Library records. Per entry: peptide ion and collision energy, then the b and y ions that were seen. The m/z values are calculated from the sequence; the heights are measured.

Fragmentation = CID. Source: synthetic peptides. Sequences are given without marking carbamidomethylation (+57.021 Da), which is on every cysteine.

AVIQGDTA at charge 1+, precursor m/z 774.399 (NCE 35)
284.1969	6	b3
412.2554	14	b4
469.2769	11	b5
491.2096	60	y5
584.3038	45	b6
604.2937	61	y6
685.3515	100	b7

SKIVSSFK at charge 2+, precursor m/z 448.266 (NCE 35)
147.1128	5	y1
216.1343	33	b2
294.1812	5	y2
329.2183	19	b3
340.7025	9	y6^2
381.2133	3	y3
404.7500	10	y7^2
428.2867	10	b4
468.2453	15	y4
515.3188	2	b5
567.3137	53	y5
602.3508	1	b6
680.3978	100	y6
749.4192	15	b7

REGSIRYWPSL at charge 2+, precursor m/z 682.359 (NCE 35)
286.1510	1	b2
316.1867	11	y3
343.1725	1	b3
350.1985	8	b6^2
430.2045	3	b4
431.7301	4	b7^2
502.2660	6	y4
511.2769	4	y8^2
524.7698	10	b8^2
539.7877	1	y9^2
543.2885	4	b5
573.2961	4	b9^2
604.3090	3	y10^2
616.8122	35	b10^2
665.3293	100	y5
699.3896	1	b6
821.4304	1	y6
862.4530	3	b7
934.5145	4	y7
1021.5466	3	y8
1078.5680	6	y9
1207.6106	5	y10

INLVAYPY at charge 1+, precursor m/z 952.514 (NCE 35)
279.1339	2	y2
442.1973	6	y3
511.3239	4	b5
513.2344	3	y4
612.3028	3	y5
674.3872	100	b6
725.3868	1	y6
771.4399	14	b7